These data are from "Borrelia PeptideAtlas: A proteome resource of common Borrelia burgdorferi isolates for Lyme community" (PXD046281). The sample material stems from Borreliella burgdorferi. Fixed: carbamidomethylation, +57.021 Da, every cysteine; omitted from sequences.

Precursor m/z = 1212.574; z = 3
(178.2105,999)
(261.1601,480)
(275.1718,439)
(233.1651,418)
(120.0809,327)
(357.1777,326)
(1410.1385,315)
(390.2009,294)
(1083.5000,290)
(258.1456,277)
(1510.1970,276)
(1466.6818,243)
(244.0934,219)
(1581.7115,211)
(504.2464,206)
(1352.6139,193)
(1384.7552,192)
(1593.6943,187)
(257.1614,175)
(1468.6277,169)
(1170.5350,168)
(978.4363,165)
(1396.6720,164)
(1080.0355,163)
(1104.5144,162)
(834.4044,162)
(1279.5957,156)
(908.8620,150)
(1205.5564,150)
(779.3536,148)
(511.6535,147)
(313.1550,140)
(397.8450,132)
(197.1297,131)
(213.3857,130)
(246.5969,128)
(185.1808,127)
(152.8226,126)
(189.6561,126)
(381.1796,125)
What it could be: unknown